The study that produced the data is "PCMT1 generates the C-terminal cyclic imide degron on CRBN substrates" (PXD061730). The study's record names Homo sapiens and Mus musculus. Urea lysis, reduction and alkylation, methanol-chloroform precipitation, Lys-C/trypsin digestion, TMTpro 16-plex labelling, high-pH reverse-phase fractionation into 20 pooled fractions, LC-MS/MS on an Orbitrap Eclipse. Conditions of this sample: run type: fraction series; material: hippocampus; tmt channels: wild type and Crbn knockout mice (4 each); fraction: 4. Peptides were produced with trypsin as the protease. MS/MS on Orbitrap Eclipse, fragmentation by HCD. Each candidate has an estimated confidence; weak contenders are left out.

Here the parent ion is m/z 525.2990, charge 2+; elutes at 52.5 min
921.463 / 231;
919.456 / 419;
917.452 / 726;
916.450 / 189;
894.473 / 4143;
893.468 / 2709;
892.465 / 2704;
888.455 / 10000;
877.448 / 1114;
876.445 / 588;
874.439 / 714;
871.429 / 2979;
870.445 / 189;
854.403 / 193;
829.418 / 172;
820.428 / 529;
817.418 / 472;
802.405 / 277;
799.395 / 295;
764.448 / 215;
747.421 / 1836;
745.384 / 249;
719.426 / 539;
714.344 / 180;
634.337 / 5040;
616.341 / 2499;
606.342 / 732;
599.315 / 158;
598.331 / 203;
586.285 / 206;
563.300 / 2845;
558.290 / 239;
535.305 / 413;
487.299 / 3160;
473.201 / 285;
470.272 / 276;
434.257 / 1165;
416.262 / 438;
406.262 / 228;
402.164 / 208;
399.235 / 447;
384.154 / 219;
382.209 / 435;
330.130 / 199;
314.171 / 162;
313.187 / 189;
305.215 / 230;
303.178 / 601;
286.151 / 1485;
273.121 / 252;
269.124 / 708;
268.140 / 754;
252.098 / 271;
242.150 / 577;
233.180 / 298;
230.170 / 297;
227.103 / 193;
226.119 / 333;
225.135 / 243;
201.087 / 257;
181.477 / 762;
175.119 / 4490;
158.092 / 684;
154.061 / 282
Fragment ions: 158.092 [y1-NH3]; 175.119 [y1]; 201.087 [EA internal]; 242.150 [LAG internal]; 286.151 [y3-NH3]; 303.178 [y3]; 305.215 [intact tag]; 313.187 [ALAG internal]; 314.171 [EAL internal]; 399.235 [y4-NH3]; 406.262 [a1]; 416.262 [y4]; 434.257 [b1]; 470.272 [y5-NH3]; 487.299 [y5]; 535.305 [a2]; 563.300 [b2]; 598.331 [y6-H2O]; 599.315 [y6-NH3]; 606.342 [a3]; 616.341 [y6]; 634.337 [b3]; 719.426 [a4]; 747.421 [b4]
Suggested sequence: [TMTpro]-EEALAGR [probable]
Mods: a TMTpro tag on the N-terminus
Molecular formula: C38[13C]7H77N11[15N]2O15
Calculated mass: 1048.5838 Da
Precursor error: -0.3 ppm
Share of listed intensity explained: 45%
Bonds covered: 5 of 6
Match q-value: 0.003
Observed mass: 1048.583 Da